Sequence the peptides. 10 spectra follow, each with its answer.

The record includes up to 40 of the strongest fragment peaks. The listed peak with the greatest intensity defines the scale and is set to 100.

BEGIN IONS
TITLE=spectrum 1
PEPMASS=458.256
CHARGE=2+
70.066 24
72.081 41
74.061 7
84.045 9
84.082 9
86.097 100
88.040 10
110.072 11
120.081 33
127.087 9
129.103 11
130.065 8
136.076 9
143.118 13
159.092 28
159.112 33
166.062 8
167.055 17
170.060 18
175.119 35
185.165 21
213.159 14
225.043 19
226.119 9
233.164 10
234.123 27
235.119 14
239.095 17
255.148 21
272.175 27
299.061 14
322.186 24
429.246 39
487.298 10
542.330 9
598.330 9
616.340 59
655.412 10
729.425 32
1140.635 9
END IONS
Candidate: WLEQALR
Match confidence: 0.90
Competing matches: WLEQAIR - 0.10
Calculated mass: 914.4974 Da
Measured neutral mass: 914.497 Da
Peak assignments under the best match: 175.119 is y1, 487.298 is y4, 616.340 is y5, 729.425 is y6, 598.330 is y5-18, 272.175 is a2, 84.045 is imm E-18, 86.097 is imm L/I, 159.092 is imm W

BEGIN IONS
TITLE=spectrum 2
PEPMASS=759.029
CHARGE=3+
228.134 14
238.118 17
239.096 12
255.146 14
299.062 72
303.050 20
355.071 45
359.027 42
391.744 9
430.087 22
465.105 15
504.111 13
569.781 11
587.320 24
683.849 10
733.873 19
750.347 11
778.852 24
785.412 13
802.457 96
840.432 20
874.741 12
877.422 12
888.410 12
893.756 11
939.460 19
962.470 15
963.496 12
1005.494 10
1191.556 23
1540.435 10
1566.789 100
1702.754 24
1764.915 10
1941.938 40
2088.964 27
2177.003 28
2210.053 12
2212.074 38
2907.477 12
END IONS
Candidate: VSM[Oxidation]DM[Oxidation]LTVDLTDHPQAGLGSR
Match confidence: 0.90
Competing matches: n/a
Calculated mass: 2274.0620 Da
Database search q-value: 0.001
Protein match: Alanine racemase, catabolic (dadX, Q9HTQ2)
Measured neutral mass: 2274.065 Da
Peak assignments: 785.412 is y8, 569.781 is y11(2+), 683.849 is y13(2+), 1566.789 is y15, 840.432 is y16(2+), 1941.938 is y18, 2088.964 is y19, 962.470 is y18-18(2+), 228.134 is int GLG

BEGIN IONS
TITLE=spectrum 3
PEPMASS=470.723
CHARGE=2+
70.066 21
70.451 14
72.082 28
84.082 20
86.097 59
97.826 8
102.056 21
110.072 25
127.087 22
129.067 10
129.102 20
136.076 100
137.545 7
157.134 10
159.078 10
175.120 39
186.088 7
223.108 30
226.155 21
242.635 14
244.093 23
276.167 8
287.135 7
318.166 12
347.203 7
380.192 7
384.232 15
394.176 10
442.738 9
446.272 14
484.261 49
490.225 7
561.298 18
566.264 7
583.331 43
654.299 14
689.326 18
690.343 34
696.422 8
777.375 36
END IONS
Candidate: YSEDAVTR
Match confidence: 0.99
Competing matches: n/a
Calculated mass: 939.4298 Da
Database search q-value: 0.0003
Measured neutral mass: 939.431 Da
Peak assignments: 175.120 is y1, 276.167 is y2, 446.272 is y4, 561.298 is y5, 690.343 is y6, 777.375 is y7, 223.108 is a2, 72.082 is imm V, 102.056 is imm E, 136.076 is imm Y

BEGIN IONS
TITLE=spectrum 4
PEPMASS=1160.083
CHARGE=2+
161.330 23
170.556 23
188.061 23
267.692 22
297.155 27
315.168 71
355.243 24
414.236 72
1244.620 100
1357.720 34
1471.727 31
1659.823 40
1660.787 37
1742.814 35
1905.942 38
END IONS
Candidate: NTVVVM[Oxidation]TSNLGSAQIQELAGDR
Match confidence: 0.90
Competing matches: n/a
Calculated mass: 2318.1536 Da
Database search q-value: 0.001
Protein match: Chaperone protein ClpB (clpB, Q9HVN5)
Measured neutral mass: 2318.151 Da
Peak assignments: 1244.620 is y12, 1357.720 is y13, 1471.727 is y14, 1905.942 is y18, 315.168 is b3, 414.236 is b4, 1659.823 is b16, 297.155 is b3-18

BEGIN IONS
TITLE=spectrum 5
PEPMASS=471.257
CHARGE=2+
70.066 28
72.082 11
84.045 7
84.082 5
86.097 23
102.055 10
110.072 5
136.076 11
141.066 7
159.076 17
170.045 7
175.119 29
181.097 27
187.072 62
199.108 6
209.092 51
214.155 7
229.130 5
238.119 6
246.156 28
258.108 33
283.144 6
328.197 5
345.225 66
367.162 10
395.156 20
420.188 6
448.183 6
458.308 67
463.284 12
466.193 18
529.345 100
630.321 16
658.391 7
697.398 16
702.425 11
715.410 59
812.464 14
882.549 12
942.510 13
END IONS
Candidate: EPGEAIVAR
Match confidence: 0.99
Competing matches: n/a
Calculated mass: 940.4978 Da
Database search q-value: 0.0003
Measured neutral mass: 940.499 Da
Peak assignments: 175.119 is y1, 246.156 is y2, 345.225 is y3, 458.308 is y4, 529.345 is y5, 658.391 is y6, 715.410 is y7, 812.464 is y8, 229.130 is y2-17, 328.197 is y3-17, 697.398 is y7-18, 209.092 is b2-18, 395.156 is b4-18, 466.193 is b5-18, 102.055 is a1, 199.108 is a2, 159.076 is int GE-28, 187.072 is int GE, 258.108 is int GEA, 70.066 is imm P, 72.082 is imm V, 84.045 is imm E-18, 86.097 is imm L/I

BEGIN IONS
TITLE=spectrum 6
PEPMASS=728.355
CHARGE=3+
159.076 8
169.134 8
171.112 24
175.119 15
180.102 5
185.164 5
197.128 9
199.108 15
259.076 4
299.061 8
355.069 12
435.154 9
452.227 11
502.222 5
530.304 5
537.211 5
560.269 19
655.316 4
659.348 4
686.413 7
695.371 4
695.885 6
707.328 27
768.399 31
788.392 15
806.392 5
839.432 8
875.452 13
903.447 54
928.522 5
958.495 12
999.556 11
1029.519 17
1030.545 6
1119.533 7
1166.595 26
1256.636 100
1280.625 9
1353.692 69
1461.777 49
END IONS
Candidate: TGEM[Oxidation]ATDPVVHAGLGLGEQER
Match confidence: 0.90
Competing matches: n/a
Calculated mass: 2182.0324 Da
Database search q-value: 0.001
Measured neutral mass: 2182.043 Da
Peak assignments: 175.119 is y1, 788.392 is y7, 958.495 is y9, 1166.595 is y11, 1461.777 is y14, 839.432 is y16(2+), 159.076 is b2, 435.154 is b4

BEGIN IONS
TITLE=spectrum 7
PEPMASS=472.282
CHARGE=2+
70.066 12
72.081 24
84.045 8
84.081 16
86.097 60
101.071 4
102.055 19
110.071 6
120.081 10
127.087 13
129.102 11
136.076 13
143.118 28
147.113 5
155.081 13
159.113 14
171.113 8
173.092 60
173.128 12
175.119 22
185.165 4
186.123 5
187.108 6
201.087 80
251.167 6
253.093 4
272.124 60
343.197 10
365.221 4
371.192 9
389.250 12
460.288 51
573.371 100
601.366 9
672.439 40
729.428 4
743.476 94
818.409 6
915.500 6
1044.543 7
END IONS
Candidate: AEAVLATLR
Match confidence: 0.99
Competing matches: n/a
Calculated mass: 942.5498 Da
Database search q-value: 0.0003
Measured neutral mass: 942.549 Da
Peak assignments: 175.119 is y1, 389.250 is y3, 460.288 is y4, 573.371 is y5, 672.439 is y6, 743.476 is y7, 201.087 is b2, 272.124 is b3, 371.192 is b4, 173.092 is a2, 343.197 is a4, 143.118 is int AV-28, 171.113 is int AV, 72.081 is imm V, 84.045 is imm E-18, 86.097 is imm L/I, 102.055 is imm E

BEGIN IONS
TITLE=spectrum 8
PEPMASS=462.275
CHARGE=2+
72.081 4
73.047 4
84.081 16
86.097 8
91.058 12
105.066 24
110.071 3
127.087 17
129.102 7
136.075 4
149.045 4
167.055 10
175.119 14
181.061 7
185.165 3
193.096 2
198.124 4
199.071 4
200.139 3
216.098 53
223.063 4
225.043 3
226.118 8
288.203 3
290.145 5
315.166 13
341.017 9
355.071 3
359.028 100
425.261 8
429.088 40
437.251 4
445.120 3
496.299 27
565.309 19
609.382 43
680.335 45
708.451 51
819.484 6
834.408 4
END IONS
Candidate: SQVIAHIR
Match confidence: 0.99
Competing matches: n/a
Calculated mass: 922.5348 Da
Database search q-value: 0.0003
Protein match: Lysine--tRNA ligase (lysS, Q9HXU0)
Measured neutral mass: 922.535 Da
Peak assignments: 175.119 is y1, 288.203 is y2, 425.261 is y3, 496.299 is y4, 609.382 is y5, 708.451 is y6, 216.098 is b2, 315.166 is b3, 819.484 is y7-17, 199.071 is b2-17, 72.081 is imm V, 86.097 is imm L/I, 110.071 is imm H

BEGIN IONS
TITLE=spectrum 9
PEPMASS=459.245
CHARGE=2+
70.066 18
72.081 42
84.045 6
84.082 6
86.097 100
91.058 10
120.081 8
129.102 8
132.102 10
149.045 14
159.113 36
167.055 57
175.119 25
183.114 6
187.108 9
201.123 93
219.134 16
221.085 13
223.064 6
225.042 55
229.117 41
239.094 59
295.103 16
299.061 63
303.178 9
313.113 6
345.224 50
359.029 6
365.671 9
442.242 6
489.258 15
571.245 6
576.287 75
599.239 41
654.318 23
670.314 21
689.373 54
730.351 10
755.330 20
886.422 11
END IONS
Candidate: DLLSWGAR
Match confidence: 0.98
Competing matches: n/a
Calculated mass: 916.4767 Da
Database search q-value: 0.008
Protein match: Exopolyphosphatase (ppx, Q9S605)
Measured neutral mass: 916.475 Da
Peak assignments: 175.119 is y1, 303.178 is y3, 489.258 is y4, 576.287 is y5, 689.373 is y6, 229.117 is b2, 654.318 is b6-18, 201.123 is a2, 86.097 is imm L/I

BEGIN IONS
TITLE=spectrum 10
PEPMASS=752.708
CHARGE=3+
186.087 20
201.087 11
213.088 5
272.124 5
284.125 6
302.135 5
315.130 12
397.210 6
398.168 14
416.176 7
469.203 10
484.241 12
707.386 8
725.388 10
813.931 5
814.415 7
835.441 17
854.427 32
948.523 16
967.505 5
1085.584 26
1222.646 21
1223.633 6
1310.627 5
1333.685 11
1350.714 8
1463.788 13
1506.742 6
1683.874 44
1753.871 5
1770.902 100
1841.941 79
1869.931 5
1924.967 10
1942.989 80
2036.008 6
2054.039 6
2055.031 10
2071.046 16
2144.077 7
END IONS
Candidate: [Acetyl]-AAETASGYIQHHLQNLTFGR
Match confidence: 0.99
Competing matches: n/a
Calculated mass: 2255.1083 Da
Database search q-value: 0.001
Protein match: ATP synthase subunit a (atpB, Q9HT14)
Measured neutral mass: 2255.102 Da
Peak assignments: 707.386 is y6, 835.441 is y7, 948.523 is y8, 1085.584 is y9, 1222.646 is y10, 1350.714 is y11, 1463.788 is y12, 813.931 is y13(2+), 1683.874 is y14, 1770.902 is y15, 1841.941 is y16, 1942.989 is y17, 1333.685 is y11-17, 1753.871 is y15-17, 1924.967 is y17-18, 2054.039 is y18-18, 201.087 is int AE, 284.125 is int AET-18, 302.135 is int AET, 2055.031 is y18-18 M+1

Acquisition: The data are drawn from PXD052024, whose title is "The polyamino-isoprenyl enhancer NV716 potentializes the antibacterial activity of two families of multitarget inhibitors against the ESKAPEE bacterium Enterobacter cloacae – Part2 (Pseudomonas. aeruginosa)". The origin of the sample is Pseudomonas aeruginosa BWHPSA046. Digested with trypsin. MS/MS acquired on Q Exactive Plus. Fragments with a clear isotope pattern were recalculated as singly charged ions.